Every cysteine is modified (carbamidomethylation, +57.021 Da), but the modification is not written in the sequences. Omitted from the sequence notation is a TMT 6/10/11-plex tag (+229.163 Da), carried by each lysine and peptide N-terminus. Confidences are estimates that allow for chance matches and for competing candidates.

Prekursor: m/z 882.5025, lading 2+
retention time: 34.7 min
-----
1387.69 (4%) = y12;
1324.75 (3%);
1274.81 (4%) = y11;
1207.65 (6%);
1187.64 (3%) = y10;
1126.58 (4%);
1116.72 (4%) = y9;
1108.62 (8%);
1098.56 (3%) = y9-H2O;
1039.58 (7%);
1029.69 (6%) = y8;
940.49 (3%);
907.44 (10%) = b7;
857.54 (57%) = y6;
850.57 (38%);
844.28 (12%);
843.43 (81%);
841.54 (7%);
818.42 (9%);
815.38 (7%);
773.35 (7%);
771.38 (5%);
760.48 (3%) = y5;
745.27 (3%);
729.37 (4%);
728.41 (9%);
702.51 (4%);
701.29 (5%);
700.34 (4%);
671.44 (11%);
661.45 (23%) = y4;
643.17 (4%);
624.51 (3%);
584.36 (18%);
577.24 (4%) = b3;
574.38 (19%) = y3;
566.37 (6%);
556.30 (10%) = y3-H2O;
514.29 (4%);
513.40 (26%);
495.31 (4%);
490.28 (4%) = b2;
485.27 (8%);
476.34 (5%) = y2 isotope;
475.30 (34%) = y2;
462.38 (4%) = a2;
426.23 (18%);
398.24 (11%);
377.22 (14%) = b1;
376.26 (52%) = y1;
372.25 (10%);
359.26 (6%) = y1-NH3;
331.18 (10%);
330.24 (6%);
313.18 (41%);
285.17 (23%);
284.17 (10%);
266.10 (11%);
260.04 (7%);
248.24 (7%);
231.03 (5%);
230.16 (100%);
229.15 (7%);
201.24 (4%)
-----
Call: M[Oxidation]LSASGDPVSVVK [99%]
Modifications: oxidation on M1; Elemental formula: C71[13C]8H136N16[15N]2O24S; Mass error: -0.0 ppm; Matched intensity: 32%; Protein match: Microsomal triglyceride transfer protein large subunit (Mttp, O08601); Protein's organism: Mus musculus; Measured neutral mass: 1762.990 Da; Order taken from the database: G6-D7

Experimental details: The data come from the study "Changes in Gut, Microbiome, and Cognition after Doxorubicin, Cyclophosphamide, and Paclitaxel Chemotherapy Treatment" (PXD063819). In terms of species, the sample is from Mus musculus. The peptides come from proteins digested with trypsin. Instrument used: Orbitrap Eclipse. Fragment masses are of low resolution, good to about 0.5 m/z.